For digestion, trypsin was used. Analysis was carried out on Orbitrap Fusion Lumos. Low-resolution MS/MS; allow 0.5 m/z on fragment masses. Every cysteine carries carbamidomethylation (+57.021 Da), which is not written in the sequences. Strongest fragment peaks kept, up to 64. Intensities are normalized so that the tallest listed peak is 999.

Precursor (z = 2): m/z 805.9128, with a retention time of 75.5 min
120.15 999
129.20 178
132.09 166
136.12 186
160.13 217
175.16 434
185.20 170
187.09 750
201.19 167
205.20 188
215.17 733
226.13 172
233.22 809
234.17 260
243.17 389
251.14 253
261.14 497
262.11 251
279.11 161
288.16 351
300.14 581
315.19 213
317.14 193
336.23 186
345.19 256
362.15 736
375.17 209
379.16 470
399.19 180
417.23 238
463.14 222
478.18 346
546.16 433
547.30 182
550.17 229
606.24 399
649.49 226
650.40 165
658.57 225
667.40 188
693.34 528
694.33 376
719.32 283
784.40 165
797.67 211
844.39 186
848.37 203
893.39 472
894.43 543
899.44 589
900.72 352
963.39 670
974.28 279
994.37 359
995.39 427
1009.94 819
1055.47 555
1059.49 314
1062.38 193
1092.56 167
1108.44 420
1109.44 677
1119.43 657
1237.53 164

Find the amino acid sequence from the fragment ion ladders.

Neutral precursor mass: 1609.811 Da, from m/z 805.9128 at charge 2+.

We read the y series from the C-terminus, starting from water plus a proton (19.018):
y1 175.16: +156.14 = R
y2 288.16: +113.00 = L/I
y3 417.23: +129.07 = E
y4 546.16: +128.93 = E
y5 693.34: +147.18 = F
y7 893.39: +200.05 = a mass that would fit A + E, or L/I + S, or T + V
y8 994.37: +100.98 = T
y9 1108.44: +114.07 = N
From: last y ion; to: whole peptide (MH+); difference: 502.38 = a stretch that the mass alone does not identify

Reading the b ions from the N-terminus, with a proton (1.007) as the start:
b2 261.14: +260.13 = a mass that would fit E + M, or F + L/I, or L/I + M(+15.99), or P + Y
b3 375.17: +114.03 = N

Given the precursor mass, the b ion at 375.17 and the y ion at 1108.44 break bonds that are 128.22 apart: K/Q

So far the sequence reads [gap 260.13]N(K/Q)NT[gap 200.05]FEELR, with masses in place of the unread parts. Read L as L or I.

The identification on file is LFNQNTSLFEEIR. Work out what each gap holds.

260.13: LF, 260.152 by calculation
200.05: SL, 200.116 by calculation
The whole peptide comes to 1609.810 Da, against 1609.811 measured.

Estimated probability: 99%
Fragment ions: 175.16: y1+ +R, 288.16: y2+ +I, 417.23: y3+ +E, 546.16: y4+ +E, 693.34: y5+ +F, 893.39: y7+ +SL, 994.37: y8+ +T, 1108.44: y9+ +N, 261.14: b2+ +LF, 375.17: b3+ +N, 399.19: y3-H2O+, 243.17: b2-H2O+, 233.22: a2+, 797.67: parent-NH3++, 120.15: imm. F, 547.30: y4+ M+1